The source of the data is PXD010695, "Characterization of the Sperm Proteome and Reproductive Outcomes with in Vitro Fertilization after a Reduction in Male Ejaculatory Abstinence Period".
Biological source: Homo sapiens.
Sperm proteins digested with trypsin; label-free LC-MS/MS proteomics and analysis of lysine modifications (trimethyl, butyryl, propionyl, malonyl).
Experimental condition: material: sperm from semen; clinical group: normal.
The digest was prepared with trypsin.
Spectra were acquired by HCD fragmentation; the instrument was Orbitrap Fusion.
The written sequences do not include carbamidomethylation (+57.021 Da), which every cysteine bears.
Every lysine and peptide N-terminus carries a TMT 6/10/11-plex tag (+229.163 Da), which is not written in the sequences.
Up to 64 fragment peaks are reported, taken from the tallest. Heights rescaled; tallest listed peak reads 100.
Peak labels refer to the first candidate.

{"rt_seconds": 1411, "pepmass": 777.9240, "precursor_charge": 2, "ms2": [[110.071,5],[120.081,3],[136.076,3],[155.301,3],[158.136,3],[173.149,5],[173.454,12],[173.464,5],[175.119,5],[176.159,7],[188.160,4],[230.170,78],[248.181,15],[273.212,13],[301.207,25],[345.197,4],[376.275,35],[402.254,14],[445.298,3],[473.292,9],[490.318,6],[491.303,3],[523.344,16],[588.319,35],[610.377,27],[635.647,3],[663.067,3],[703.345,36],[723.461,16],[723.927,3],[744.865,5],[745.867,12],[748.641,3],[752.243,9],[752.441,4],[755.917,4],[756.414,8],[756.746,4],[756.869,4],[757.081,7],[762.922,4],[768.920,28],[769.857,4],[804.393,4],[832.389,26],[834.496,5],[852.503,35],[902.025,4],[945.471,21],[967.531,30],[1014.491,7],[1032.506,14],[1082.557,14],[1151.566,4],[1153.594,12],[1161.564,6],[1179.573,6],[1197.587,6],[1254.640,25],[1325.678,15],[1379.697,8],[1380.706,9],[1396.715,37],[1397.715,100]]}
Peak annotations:
mz,ion
120.081,imm. F
230.170,cleaved tag
273.212,a1
301.207,b1
376.275,y1
402.254,b2
445.298,a3
473.292,b3
523.344,y2
588.319,b4
610.377,y3
703.345,b5
723.461,y4
768.920,precursor-H2O²⁺
804.393,a6
832.389,b6
834.496,y5-H2O
852.503,y5
945.471,b7
967.531,y6
1014.491,b8-H2O
1032.506,b8
1082.557,y7
1153.594,y8
1161.564,b9-H2O
1179.573,b9
1254.640,y9
Putative peptide: ATADDELSFK (firm)
Mods: only the fixed ones | Intensity explained: 62% | Bonds covered: 9 of 9 | Source protein: Growth factor receptor-bound protein 2 (GRB2, P62993) | Taxon: Homo sapiens